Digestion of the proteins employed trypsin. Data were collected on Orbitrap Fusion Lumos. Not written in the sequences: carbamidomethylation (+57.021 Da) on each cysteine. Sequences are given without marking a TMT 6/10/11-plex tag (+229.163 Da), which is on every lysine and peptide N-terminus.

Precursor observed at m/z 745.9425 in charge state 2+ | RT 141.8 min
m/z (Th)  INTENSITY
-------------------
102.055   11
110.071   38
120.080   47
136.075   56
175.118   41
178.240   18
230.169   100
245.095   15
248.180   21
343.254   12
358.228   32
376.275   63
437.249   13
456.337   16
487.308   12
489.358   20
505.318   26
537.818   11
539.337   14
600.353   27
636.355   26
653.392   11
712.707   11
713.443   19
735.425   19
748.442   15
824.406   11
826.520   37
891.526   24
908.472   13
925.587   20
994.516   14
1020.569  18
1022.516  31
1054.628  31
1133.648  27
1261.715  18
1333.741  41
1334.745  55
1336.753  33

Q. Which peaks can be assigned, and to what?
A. y(1) (175.118); y(3) (437.249); y(7) (891.526); y(8) (1020.569); y(9) (1133.648); b(1) (358.228); b(3) (600.353); b(4) (713.443); b(5) (826.520); b(6) (925.587); b(7) (1054.628); immonium E (102.055); immonium Y (136.075); intact tag (230.169)

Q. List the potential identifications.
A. {"QLELLVEYVR": "99%"}